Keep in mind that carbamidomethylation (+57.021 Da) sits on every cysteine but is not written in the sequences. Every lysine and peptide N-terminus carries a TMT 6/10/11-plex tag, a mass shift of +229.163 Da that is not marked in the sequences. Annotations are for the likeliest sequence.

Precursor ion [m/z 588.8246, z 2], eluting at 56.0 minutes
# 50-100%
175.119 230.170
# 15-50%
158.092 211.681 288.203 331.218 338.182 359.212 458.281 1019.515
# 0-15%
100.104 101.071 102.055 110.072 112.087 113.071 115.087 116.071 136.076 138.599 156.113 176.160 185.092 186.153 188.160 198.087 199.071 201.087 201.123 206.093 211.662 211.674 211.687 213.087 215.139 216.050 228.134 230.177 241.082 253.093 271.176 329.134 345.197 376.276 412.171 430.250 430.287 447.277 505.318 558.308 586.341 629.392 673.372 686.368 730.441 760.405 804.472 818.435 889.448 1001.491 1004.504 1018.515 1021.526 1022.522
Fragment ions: 175.119 (y_1 +R), 288.203 (y_2 +L), 818.435 (y_7), 359.212 (b_1 +E), 458.281 (b_2 +V), 586.341 (b_3 +Q), 673.372 (b_4 +S), 760.405 (b_5 +S), 889.448 (b_6 +E), 158.092 (y_1-NH3), 271.176 (y_2-NH3), 331.218 (a_1), 430.287 (a_2), 101.071 (imm. Q), 102.055 (imm. E), 112.087 (imm. R-NH3), 230.170 (tag ion)
Possible sequences:
#1 EVQSSELR (confidence 99%)
PTMs: only the fixed ones; Error: -0.2 ppm; Species: Drosophila melanogaster; Measured neutral mass: 1175.635 Da

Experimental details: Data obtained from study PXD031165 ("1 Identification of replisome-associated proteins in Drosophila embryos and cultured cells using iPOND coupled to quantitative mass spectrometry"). Organism(s): Drosophila melanogaster. Enzyme: trypsin. Fragment ions were generated by HCD.